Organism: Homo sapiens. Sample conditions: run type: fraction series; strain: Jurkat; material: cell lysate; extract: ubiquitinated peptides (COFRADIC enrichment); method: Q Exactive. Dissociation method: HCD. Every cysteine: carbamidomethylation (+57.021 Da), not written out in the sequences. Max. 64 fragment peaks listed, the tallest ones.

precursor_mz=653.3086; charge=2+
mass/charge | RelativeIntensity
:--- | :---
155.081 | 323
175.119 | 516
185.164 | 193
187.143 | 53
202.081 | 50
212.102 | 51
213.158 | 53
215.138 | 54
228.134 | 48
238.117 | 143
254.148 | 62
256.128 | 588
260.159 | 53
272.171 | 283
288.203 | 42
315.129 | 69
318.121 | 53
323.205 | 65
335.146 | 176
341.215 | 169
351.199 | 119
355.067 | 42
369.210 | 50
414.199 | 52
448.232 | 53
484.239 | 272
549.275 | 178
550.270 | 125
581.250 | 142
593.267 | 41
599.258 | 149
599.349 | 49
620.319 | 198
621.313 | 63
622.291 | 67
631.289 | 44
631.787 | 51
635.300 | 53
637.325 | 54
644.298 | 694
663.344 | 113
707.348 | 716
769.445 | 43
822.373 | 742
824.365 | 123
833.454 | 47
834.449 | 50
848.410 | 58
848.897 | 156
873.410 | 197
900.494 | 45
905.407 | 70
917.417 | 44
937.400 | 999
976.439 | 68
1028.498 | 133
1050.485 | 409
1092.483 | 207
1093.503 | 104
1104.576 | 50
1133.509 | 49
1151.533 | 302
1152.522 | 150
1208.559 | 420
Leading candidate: PGTLDDSATICR, probability 99%
Explained intensity: 70%; Backbone bonds with an ion: 11 of 11; From protein: Transcription intermediary factor 1-beta (TRIM28, Q13263); Location: 618-629; Species: Homo sapiens
Annotation: 937.400 -> y8, 822.373 -> y7, 707.348 -> y6, 644.298 -> parent-H2O²⁺, 256.128 -> b3, 175.119 -> y1, 1208.559 -> y11, 1050.485 -> y9, 155.081 -> b2, 1151.533 -> y10, 484.239 -> b5, 620.319 -> y5, 549.275 -> y4, 335.146 -> y2, 341.215 -> a4, 599.258 -> b6, 238.117 -> b3-H2O, 581.250 -> b6-H2O, 351.199 -> b4-H2O, 215.138 -> internal TL, 448.232 -> y3, 187.143 -> internal TL-CO, 318.121 -> y2-NH3, 369.210 -> b4, 228.134 -> a3